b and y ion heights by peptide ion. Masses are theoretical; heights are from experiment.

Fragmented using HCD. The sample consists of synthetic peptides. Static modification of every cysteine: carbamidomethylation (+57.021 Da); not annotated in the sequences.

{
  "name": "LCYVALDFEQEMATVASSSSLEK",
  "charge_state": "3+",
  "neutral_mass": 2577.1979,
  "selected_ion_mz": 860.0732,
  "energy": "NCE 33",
  "moz": [147.113,274.122,276.155,389.239,437.185,476.271,536.254,563.304,607.291,650.336,720.375,737.368,808.405,835.402,982.470,1111.513,1239.571,1368.614],
  "RelativeIntensity": [50,100,21,16,63,14,24,14,41,19,40,8,7,34,15,10,5,19],
  "ion": ["y1","b2","y2","y3","b3","y4","b4","y5","b5","y6","b6","y7","y8","b7","b8","b9","b10","b11"]
}

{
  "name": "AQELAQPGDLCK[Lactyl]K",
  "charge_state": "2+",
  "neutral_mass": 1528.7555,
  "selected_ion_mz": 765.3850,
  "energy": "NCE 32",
  "moz": [147.113,200.103,329.146,347.229,442.230,507.260,513.267,641.325,665.837,729.867,738.378,792.392,889.445,1088.541],
  "RelativeIntensity": [16,99,100,14,38,2,36,7,2,10,1,4,9,1],
  "ion": ["y1","b2","b3","y2","b4","y3","b5","b6","y11^2","y12^2","b7","y6","y7","y9"]
}

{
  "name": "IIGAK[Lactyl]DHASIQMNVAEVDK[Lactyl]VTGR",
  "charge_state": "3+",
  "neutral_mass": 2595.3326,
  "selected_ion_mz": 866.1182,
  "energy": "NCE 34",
  "moz": [175.119,227.175,232.140,333.188,632.373,726.369,747.400,975.511,1046.548,1337.688],
  "RelativeIntensity": [99,48,59,21,45,35,45,66,100,25],
  "ion": ["y1","b2","y2","y3","y5","b13^2","y6","y8","y9","b12"]
}

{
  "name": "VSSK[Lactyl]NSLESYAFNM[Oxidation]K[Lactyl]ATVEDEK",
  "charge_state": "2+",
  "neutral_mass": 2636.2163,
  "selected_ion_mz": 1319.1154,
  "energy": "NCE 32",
  "moz": [147.113,276.155,391.182,520.225,619.293,720.341,791.378,817.374,959.449,991.494,1059.507,1138.530,1252.573,1470.678,1499.701,1720.773,1849.816],
  "RelativeIntensity": [29,11,75,58,50,100,53,8,6,12,6,52,27,19,26,24,26],
  "ion": ["y1","y2","y3","y4","y5","y6","y7","y13^2","b16^2","y8","b18^2","y9","y10","y12","b13","y14","y15"]
}